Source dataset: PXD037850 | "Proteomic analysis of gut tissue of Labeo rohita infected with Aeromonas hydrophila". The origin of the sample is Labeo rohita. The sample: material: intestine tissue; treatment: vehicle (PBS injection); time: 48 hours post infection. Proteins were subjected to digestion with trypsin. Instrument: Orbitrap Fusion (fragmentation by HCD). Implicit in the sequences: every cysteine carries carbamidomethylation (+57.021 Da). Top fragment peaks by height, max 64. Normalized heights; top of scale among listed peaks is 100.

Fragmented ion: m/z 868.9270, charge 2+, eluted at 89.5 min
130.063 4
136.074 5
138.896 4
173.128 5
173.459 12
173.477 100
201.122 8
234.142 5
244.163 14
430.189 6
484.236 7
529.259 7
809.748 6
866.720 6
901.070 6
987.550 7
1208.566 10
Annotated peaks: {"y2 +PK": 244.163, "y10": 1208.566, "b2 +SL": 201.122, "b4 +DN": 430.189, "b5 +V": 529.259, "a2": 173.128}
Interpretation: SLDNVVEDFM[Oxidation]IVDPK (90%)
Mass error: +3.2 ppm | Matched intensity: 24% | Protein match: Vigilin (ROHU_033990, A0A498LCI4) | Position in protein: 722-736 | Taxon: Labeo rohita | Stretches of unproven order: S1-L2, D3-N4, V6-D13, P14-K15